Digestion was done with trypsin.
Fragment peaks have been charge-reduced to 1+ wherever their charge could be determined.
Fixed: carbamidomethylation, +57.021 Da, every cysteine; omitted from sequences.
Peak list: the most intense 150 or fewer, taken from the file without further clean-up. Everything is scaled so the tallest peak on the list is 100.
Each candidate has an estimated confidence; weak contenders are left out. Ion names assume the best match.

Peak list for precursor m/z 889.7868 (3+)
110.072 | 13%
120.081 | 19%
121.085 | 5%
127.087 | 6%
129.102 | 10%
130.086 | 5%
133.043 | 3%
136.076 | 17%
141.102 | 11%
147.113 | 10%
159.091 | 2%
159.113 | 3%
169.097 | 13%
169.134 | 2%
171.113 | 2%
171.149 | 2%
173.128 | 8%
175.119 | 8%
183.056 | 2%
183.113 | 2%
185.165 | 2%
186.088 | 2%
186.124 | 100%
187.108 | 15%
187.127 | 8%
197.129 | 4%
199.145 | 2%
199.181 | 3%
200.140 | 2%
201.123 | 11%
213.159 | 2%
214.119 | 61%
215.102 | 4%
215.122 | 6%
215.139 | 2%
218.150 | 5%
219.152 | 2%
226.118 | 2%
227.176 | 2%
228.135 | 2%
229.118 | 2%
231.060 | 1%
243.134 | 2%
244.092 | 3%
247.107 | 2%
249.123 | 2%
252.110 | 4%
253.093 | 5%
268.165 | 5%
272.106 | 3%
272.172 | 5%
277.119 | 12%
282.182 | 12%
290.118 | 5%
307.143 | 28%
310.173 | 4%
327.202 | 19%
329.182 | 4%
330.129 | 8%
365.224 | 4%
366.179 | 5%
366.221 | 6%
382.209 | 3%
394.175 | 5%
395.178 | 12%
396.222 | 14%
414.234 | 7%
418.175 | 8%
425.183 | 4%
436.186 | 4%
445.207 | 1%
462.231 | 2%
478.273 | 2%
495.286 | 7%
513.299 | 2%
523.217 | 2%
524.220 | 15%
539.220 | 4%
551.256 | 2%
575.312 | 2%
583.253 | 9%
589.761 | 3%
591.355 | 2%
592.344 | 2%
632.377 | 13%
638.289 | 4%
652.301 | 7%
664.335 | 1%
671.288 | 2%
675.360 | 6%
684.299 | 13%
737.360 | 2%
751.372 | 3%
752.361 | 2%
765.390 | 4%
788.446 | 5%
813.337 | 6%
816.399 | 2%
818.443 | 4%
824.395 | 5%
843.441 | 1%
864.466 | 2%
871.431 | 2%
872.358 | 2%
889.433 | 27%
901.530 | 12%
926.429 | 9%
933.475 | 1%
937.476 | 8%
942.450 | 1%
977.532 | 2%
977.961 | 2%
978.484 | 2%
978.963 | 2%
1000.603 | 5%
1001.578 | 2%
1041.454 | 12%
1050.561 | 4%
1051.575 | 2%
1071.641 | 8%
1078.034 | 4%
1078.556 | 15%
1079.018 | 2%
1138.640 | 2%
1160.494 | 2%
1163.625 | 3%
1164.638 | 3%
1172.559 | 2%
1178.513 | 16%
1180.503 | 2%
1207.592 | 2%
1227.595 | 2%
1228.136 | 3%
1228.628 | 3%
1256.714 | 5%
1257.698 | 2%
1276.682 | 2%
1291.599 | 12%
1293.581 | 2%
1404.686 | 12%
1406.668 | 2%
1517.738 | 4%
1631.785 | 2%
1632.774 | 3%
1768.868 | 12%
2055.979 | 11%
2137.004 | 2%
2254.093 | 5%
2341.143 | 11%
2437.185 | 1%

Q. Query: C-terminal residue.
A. K, that is, lysine.

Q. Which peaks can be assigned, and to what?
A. 110.072 (imm. H); 120.081 (imm. F); 121.085 (imm. F isotope); 129.102 (y1-H2O); 130.086 (y1-NH3); 133.043 (imm. C(cam)); 147.113 (y1); 159.113 (internal SV-CO); 169.097 (internal SV-H2O); 171.149 (internal VV-CO); 173.128 (internal LS-CO); 183.113 (internal LS-H2O); 185.165 (internal VL-CO); 186.124 (a2); 187.108 (internal SV); 187.127 (a2 isotope); 199.145 (internal VV); 199.181 (internal II-CO); 200.140 (internal NI-CO); 201.123 (internal LS); 213.159 (internal VL); 214.119 (b2); 215.122 (b2 isotope); 215.139 (internal LE-CO); 227.176 (internal II); 228.135 (internal NI); 229.118 (internal DL); 243.134 (internal LE); 249.123 (internal TF); 252.110 (internal HN); 253.093 (internal DH); 277.119 (internal FE); 290.118 (y2-NH3); 307.143 (y2); 310.173 (b3-NH3); 327.202 (b3); 366.179 (internal IHD); 396.222 (b4-H2O); 414.234 (b4); 418.175 (y3-H2O); 436.186 (y3); 478.273 (internal HNII); 513.299 (b5); 583.253 (y4); 589.761 (y9²⁺); 684.299 (y5); 813.337 (y6); 926.429 (y7); 942.450 (y15²⁺); 977.961 (y16²⁺); 1041.454 (y8); 1078.034 (y18²⁺); 1160.494 (y9-H2O); 1178.513 (y9); 1291.599 (y10); 1404.686 (y11); 1768.868 (y14); 2055.979 (y17); 2341.143 (y20); 2437.185 (y21-NH3)

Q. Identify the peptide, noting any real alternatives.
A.
1) NVLSVVTADHNIIIHDLETFECK: 0.99

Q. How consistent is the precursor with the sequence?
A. Compared with the calculated m/z (889.7864), the error amounts to +0.4 ppm.

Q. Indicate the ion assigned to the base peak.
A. It is a2 at m/z 186.124: the first 2 residues (NV), charge 1+, minus CO.